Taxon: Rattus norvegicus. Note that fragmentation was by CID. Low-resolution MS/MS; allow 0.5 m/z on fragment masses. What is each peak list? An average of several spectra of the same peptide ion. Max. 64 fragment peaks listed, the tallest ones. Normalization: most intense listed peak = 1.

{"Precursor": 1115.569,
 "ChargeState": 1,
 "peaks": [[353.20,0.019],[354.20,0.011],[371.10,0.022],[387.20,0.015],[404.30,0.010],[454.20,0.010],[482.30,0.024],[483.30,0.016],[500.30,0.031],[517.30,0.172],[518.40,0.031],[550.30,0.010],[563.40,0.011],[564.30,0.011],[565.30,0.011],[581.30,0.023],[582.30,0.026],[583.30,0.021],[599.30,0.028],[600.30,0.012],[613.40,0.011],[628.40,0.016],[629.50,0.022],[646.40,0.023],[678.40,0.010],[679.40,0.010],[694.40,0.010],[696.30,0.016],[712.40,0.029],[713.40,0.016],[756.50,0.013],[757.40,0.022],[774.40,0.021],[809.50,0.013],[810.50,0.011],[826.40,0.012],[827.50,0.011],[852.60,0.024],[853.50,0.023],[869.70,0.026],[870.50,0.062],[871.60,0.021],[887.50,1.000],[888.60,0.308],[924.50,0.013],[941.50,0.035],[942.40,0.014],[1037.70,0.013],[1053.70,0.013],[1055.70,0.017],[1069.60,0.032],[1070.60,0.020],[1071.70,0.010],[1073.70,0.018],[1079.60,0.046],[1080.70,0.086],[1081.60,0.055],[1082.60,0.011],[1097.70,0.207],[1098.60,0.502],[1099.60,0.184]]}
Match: VELQELNDR
ID confidence: 99%
Molecular formula: C46H78N14O18; Theoretical neutral mass: 1114.5619 Da; Explained intensity: 66%; Backbone bonds with an ion: 4 of 8; Stretches of unproven order: V1-E2, Q4-E5, L6-D8
Fragment assignments: y7 (887.50), prec-NH3 (1098.60), y7 iso1 (888.60), prec-H2O (1097.70), y4 (517.30), b8 (941.50), y4 iso1 (518.40), b5-H2O (581.30), y6 (774.40), b8 iso1 (942.40)